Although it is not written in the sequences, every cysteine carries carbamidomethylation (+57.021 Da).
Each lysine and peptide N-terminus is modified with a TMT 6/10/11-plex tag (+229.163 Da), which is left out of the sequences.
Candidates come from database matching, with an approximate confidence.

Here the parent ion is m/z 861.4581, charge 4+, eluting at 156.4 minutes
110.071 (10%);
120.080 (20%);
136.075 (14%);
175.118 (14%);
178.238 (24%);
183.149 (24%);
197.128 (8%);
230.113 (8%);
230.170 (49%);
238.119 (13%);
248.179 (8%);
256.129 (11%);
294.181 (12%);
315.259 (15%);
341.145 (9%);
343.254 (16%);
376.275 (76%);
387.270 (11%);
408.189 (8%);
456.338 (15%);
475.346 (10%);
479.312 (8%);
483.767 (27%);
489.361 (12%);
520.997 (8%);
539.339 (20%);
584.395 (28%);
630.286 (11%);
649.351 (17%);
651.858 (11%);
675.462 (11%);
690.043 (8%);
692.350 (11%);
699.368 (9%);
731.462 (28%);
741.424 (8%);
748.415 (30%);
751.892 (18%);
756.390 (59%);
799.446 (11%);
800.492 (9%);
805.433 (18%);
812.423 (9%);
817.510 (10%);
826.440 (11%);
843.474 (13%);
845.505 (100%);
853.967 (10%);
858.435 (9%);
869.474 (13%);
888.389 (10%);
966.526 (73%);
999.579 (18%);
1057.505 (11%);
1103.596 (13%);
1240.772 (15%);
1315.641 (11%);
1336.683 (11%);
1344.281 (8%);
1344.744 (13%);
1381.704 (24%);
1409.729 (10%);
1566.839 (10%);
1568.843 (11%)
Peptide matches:
1. IIQFNPGPDQYFTLGLPTGSTPIGCYK (confidence 0.99)
Mods: only the fixed ones
Calculated mass: 3441.8048 Da
Mass error: -0.5 ppm
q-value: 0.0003
From protein: Glucosamine-6-phosphate isomerase (GNPDA1, A0ABI8AI95)
Protein positions: 24-50
Neutral mass: 3441.803 Da
Marked peaks: F immonium = 120.080 | Y immonium = 136.075 | tag ion = 230.170 | internal-PTG-H2O = 238.119 | internal-PTG = 256.129 | a1 = 315.259 | internal-PDQ = 341.145 | b1 = 343.254 | y1 = 376.275 | b2 = 456.338 | y6^2 = 483.767 | y2 = 539.339 | b3 = 584.395 | y3 = 699.368 | b4 = 731.462 | y4 = 756.390 | a5 = 817.510 | b5 = 845.505 | y5 = 869.474 | y6 = 966.526 | b7 = 999.579 | y11 = 1409.729
Likely co-fragmented peptide: M[Oxidation]ISDLIAGGIQPLQNLSVLK, 3+, precursor 862.18. Ions: y2 = 489.361 | y4 = 675.462 | b4 = 692.350 | b5 = 805.433 | b9 = 1103.596 | y9 = 1240.772 | b11 = 1344.744

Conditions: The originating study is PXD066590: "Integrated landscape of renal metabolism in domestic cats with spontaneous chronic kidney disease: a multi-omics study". The analysed material came from Felis catus. Conditions of this sample: material: kidney medulla. The proteins underwent trypsin digestion. Mass spectrometer used: Orbitrap Fusion Lumos.